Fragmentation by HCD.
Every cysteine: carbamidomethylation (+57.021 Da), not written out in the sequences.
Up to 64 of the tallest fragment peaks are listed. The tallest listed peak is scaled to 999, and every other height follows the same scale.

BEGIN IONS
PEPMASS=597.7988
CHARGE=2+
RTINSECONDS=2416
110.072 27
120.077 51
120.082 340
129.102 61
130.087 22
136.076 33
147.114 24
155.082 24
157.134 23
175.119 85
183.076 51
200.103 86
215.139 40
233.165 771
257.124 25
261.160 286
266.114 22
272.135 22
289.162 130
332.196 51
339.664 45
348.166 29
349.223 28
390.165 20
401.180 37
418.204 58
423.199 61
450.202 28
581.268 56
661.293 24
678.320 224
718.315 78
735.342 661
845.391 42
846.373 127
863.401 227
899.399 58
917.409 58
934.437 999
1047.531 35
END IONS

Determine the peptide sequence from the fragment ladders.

The precursor m/z of 597.7988 at charge 2+ translates to a neutral mass of 1193.583 Da.

Beginning at water plus a proton (19.018), read the y ions from the C-terminus:
y1 175.119: +156.101 = R
y2 289.162: +114.043 = N
y3 418.204: +129.042 = E
y4 581.268: +163.064 = Y
y5 678.320: +97.052 = P
y6 735.342: +57.022 = G
y7 863.401: +128.059 = Q
y8 934.437: +71.036 = A
What remains between the final y ion and the whole peptide (MH+)? 260.15 = a gap consistent with F + L/I

With a proton (1.007) as the starting point, the b ladder from the N-terminus reads:
b2 261.160: +260.153 = a gap consistent with F + L/I
b3 332.196: +71.036 = A

Putting the steps together: <gap 260.153>AQGPYENR. This is not a full sequence.

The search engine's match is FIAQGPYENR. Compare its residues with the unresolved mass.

- FI: calculated 260.152, observed 260.153
The peptide's calculated mass is 1193.583 Da.

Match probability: 0.99
Ions assigned: 175.119: y1; 289.162: y2; 418.204: y3; 581.268: y4; 678.320: y5; 339.664: y5++; 735.342: y6; 863.401: y7; 934.437: y8; 261.160: b2; 332.196: b3; 272.135: y2-NH3; 401.180: y3-NH3; 661.293: y5-NH3; 718.315: y6-NH3; 845.391: y7-H2O; 846.373: y7-NH3; 423.199: y7-H2O++; 917.409: y8-NH3; 233.165: a2; 155.082: GP internal; 200.103: AQ internal; 257.124: AQG internal; 390.165: PYE internal; 120.082: Imm-F; 136.076: Imm-Y